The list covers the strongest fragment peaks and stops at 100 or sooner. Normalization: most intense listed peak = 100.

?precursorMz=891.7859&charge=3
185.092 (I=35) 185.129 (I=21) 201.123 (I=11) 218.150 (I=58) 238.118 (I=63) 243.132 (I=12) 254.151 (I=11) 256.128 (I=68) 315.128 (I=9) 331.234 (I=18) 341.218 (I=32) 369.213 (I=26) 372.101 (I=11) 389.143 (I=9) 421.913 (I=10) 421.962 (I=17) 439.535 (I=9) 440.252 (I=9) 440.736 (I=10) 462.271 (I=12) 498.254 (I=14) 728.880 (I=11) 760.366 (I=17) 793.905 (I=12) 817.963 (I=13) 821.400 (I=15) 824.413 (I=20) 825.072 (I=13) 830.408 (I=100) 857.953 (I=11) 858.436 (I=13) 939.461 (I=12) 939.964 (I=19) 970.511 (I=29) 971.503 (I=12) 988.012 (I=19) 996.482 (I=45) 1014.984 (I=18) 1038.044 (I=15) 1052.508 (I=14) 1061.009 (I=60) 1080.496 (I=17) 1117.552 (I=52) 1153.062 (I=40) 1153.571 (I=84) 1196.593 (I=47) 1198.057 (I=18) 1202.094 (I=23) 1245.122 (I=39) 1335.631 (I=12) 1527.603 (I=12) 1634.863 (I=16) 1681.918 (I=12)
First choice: LAPSALENYQTMLRDPTFYMIAK
Confidence: firm
Chemical formula: C121H189N29O35S2; Backbone bonds with an ion: 13 of 22; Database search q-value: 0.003; Protein: Allergen Cr-PI (LOC103514781, A0A1S4EI64); Organism: Diaphorina citri; Measured neutral mass: 2672.336 Da; Cleavage: one end was not made by the enzyme; Residues whose order the peaks leave open: L1-A2, T11-D15, P16-Y19, A22-K23
Marked peaks: 218.150 = y2, 331.234 = y3, 462.271 = y4, 970.511 = y8, 793.905 = y13++, 857.953 = y14++, 939.461 = y15++, 996.482 = y16++, 1061.009 = y17++, 1117.552 = y18++, 1153.062 = y19++, 1196.593 = y20++, 1245.122 = y21++, 830.408 = y21+++, 185.129 = b2, 369.213 = b4, 440.252 = b5, 201.123 = y2-NH3, 1052.508 = y17-NH3++, 341.218 = a4, 238.118 = internal APS-H2O, 256.128 = internal APS, 498.254 = internal PSALE, 939.964 = y15++ 13C, 1153.571 = y19++ 13C

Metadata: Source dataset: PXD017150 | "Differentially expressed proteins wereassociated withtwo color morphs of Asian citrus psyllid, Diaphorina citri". The sample under study is from Diaphorina citri. Protein digestion was performed with trypsin. Instrument = Q Exactive.